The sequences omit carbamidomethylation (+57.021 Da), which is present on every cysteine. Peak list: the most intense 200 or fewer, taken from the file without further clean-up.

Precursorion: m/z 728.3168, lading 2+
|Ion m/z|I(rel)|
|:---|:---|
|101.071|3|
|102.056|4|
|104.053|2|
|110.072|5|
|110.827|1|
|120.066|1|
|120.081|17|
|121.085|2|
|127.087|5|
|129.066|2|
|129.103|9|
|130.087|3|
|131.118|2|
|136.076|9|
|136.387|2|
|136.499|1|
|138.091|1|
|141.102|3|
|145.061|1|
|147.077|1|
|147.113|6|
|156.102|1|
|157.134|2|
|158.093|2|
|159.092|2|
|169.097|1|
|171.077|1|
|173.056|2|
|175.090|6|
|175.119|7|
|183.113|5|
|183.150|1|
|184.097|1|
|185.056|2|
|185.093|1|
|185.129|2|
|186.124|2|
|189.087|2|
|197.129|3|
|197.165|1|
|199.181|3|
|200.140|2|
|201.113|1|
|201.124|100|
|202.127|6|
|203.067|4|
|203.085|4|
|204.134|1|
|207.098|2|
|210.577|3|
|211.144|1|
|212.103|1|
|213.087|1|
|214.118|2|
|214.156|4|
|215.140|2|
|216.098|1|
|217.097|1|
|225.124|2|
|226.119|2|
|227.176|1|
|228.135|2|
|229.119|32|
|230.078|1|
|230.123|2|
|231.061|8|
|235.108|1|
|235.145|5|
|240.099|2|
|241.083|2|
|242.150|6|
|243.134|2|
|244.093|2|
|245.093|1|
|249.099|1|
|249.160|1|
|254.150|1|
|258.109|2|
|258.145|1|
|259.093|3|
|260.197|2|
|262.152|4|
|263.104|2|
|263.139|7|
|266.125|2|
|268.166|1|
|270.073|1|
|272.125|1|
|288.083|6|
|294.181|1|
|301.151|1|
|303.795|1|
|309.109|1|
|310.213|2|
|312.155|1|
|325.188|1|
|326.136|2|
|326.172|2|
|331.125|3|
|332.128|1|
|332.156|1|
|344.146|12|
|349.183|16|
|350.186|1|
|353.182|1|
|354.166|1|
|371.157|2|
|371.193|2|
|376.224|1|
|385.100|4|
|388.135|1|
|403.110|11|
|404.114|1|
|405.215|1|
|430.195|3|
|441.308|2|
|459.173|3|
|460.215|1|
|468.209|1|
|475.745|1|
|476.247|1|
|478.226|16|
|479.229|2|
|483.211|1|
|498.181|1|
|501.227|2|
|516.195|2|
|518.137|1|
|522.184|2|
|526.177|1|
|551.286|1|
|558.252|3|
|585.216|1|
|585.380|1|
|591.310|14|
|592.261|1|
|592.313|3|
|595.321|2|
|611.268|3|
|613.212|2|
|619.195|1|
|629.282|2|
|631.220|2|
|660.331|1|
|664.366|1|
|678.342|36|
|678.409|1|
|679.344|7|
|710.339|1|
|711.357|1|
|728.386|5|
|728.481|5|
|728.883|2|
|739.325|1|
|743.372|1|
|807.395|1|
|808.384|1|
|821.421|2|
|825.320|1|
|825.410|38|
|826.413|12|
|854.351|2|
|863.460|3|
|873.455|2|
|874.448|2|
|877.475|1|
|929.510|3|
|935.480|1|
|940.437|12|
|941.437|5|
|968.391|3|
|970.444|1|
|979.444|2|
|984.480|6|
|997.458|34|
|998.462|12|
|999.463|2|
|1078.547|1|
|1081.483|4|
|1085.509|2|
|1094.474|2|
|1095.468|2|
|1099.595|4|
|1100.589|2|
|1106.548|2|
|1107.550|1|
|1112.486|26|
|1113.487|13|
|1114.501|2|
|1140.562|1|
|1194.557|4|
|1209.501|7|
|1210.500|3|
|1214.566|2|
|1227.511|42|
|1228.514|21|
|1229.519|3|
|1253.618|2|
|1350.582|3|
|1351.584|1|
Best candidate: DLDDGDFSLESSR
Probability correct: 0.99
PTMs: none
Formula: C59H90N16O27
Intensity explained: 66%
Bonds covered: 11 of 12
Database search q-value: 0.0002
Source protein: Calpain-B-like isoform X1 (LOC116292719, A0A6P8HTG6)
Protein positions: 538-550
Precursor neutral mass: 1454.619 Da
Residues whose order the peaks leave open: D1-L2
Labelled peaks: 102.056 = imm E, 120.081 = imm F, 121.085 = imm F M+1, 145.061 = int DG-28, 158.093 = y1-17, 173.056 = int DG, 175.119 = y1, 201.124 = a2, 202.127 = a2 M+1, 203.067 = int DD-28, 215.140 = int LE-28, 217.097 = int FS-18, 225.124 = int LE-18, 229.119 = b2, 230.123 = b2 M+1, 231.061 = int DD, 235.108 = int FS, 243.134 = int LE, 262.152 = y2, 263.104 = int DF, 288.083 = int DDG, 326.136 = b3-18, 332.156 = y3-17, 344.146 = b3, 349.183 = y3, 350.186 = y3 M+1, 403.110 = int DDGD, 404.114 = int DDGD M+1, 459.173 = b4, 460.215 = y4-18, 478.226 = y4, 479.229 = y4 M+1, 498.181 = b5-18, 516.195 = b5, 591.310 = y5, 592.313 = y5 M+1, 613.212 = b6-18, 631.220 = b6, 660.331 = y6-18, 678.342 = y6, 679.344 = y6 M+1, 807.395 = y7-18, 808.384 = y7-17, 825.410 = y7, 826.413 = y7 M+1, 940.437 = y8, 941.437 = y8 M+1, 979.444 = y9-18, 997.458 = y9, 998.462 = y9 M+1, 999.463 = y9 M+2, 1094.474 = y10-18, 1095.468 = y10-17, 1112.486 = y10, 1113.487 = y10 M+1, 1209.501 = y11-18, 1210.500 = y11-18 M+1, 1227.511 = y11, 1228.514 = y11 M+1, 1229.519 = y11 M+2

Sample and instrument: Sample origin: Actinia fragacea. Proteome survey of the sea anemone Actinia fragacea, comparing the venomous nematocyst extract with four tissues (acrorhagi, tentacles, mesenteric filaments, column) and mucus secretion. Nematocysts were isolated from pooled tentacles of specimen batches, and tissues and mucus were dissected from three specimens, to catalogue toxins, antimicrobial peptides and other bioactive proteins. The sample: extract: SDT buffer protein extract, trypsin digest. Enzyme used for proteolysis: trypsin. Instrument used: Q Exactive HF. Fragmentation used: HCD.